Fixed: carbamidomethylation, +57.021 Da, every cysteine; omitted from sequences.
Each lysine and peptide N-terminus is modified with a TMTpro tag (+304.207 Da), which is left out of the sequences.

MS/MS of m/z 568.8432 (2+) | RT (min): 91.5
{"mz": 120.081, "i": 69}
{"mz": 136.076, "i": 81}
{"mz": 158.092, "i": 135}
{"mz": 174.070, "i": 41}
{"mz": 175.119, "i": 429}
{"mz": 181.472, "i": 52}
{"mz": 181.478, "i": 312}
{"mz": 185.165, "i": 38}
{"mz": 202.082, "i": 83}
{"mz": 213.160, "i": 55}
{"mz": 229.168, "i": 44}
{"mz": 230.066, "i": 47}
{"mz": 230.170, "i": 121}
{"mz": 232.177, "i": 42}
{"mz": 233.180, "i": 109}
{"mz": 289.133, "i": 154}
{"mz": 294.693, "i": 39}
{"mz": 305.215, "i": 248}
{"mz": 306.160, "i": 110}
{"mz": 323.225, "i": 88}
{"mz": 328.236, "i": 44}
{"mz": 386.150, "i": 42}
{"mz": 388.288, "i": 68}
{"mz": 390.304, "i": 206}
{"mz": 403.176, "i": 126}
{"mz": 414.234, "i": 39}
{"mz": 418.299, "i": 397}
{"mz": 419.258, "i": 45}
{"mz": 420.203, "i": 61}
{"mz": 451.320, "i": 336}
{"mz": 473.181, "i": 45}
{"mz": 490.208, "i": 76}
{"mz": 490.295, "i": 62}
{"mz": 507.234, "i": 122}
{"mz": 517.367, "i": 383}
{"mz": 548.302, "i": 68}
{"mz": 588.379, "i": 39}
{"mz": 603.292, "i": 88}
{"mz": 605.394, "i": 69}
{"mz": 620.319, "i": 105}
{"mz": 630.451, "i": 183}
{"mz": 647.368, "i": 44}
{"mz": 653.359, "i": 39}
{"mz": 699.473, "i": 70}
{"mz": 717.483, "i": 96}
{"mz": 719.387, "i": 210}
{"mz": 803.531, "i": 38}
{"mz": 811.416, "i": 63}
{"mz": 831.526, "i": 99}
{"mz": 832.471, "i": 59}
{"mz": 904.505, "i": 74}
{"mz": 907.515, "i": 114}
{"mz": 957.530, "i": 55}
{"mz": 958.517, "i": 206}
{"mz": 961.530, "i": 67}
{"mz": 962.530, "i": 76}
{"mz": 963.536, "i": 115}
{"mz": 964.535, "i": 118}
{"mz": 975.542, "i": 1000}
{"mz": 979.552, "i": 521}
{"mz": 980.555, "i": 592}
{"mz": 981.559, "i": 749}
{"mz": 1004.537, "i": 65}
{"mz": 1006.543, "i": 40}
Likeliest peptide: IVLSNMR
Est. probability: 99%
Mods: only the fixed ones
Precursor error: +0.9 ppm
Assigned peaks:
- 158.092: y1-NH3+
- 175.119: y1+
- 289.133: y2-NH3+
- 305.215: whole tag
- 306.160: y2+
- 390.304: a1+
- 403.176: y3-NH3+
- 414.234: VLSN internal
- 418.299: b1+
- 420.203: y3+
- 490.208: y4-NH3+
- 507.234: y4+
- 517.367: b2+
- 603.292: y5-NH3+
- 620.319: y5+
- 630.451: b3+
- 699.473: b4-H2O+
- 717.483: b4+
- 719.387: y6+
- 803.531: a5+
- 831.526: b5+

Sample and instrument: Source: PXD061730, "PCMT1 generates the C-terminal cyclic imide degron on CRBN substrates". Species in the dataset: Homo sapiens and Mus musculus. Proteolysis was carried out with trypsin. Note that the data were acquired on Orbitrap Eclipse with HCD fragmentation.